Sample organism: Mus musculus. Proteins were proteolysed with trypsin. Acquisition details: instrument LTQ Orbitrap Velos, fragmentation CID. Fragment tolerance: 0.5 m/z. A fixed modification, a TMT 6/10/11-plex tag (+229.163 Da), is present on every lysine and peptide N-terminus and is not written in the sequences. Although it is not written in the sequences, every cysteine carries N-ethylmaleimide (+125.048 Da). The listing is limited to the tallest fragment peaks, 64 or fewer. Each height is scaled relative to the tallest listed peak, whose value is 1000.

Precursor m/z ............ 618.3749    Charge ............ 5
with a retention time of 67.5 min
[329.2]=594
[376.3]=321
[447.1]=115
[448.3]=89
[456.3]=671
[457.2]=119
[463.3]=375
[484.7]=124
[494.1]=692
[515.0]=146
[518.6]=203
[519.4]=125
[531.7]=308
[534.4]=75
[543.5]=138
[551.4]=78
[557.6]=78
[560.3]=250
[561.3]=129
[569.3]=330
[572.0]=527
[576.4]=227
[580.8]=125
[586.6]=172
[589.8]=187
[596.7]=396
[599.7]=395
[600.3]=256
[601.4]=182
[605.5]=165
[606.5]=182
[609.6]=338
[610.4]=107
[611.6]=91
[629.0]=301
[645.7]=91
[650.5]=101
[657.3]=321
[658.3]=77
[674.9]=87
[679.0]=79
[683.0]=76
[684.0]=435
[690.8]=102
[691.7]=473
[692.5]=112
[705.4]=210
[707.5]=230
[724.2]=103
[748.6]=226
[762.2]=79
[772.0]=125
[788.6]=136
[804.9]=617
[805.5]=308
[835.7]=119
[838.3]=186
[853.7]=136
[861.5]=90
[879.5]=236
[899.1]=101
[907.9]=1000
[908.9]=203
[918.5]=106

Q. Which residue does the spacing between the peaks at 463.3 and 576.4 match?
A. Here the gap is 113.1, a match for leucine or isoleucine (L/I) with its residue mass of 113.1.

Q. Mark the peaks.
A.
* 376.3 = y1
* 463.3 = y2
* 551.4 = b6 2+
* 576.4 = y3
* 683.0 = y10-H2O 2+
* 684.0 = b8 2+
* 705.4 = y4
* 748.6 = y11 2+
* 762.2 = b16 3+
* 804.9 = y12 2+
* 853.7 = b11 2+
* 861.5 = y13 2+
* 918.5 = y6

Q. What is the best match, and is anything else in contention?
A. KLNVSTQHILIPMHVNVELSK
P(correct): 0.99

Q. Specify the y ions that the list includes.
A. y1, y2, y3, y4, y6, y11, y12 and y13.

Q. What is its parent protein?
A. Intermembrane lipid transfer protein VPS13A (Vps13a, Q5H8C4), residues 730 to 750.

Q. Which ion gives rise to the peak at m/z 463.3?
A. For m/z 463.3, the assignment is y2: the last 2 residues (SK), charge 1+.

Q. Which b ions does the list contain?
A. b6, b8, b11 and b16.